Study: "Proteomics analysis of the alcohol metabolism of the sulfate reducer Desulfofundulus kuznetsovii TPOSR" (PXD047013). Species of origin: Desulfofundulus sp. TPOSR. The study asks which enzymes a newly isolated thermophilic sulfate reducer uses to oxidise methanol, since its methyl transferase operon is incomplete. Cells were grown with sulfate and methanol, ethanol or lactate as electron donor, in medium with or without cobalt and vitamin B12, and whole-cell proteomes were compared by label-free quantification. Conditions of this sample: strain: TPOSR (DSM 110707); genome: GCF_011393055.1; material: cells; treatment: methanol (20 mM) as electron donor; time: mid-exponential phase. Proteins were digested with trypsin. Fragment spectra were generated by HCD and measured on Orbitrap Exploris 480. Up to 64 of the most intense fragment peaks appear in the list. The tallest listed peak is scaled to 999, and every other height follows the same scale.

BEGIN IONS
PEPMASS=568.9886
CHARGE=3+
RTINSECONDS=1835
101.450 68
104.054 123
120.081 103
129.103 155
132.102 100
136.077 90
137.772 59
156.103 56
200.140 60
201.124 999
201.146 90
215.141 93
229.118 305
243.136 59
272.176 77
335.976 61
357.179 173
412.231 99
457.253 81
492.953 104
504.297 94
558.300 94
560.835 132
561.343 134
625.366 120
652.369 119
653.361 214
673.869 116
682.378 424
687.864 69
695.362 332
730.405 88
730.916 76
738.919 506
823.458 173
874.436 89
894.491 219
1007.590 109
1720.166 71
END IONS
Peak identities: 272.176: y2 | 457.253: y4 | 558.300: y5 | 695.362: y6 | 823.458: y7 | 412.231: y7^2+ | 894.491: y8 | 1007.590: y9 | 504.297: y9^2+ | 560.835: y10^2+ | 625.366: y11^2+ | 682.378: y12^2+ | 738.919: y13^2+ | 492.953: y13^3+ | 229.118: b2 | 653.361: b12^2+ | 673.869: y12-17^2+ | 730.405: y13-17^2+ | 201.124: a2 | 200.140: internal AK | 215.141: internal EL-28 | 243.136: internal EL | 357.179: internal LNE
Assignment: DILNELLAKHTGQPR
Confidence: firm, 99%
Mods: none
Molecular formula: C74H125N23O23
Precursor error: +7.1 ppm
Explained intensity: 76%
Cleavages seen: 12 of 14
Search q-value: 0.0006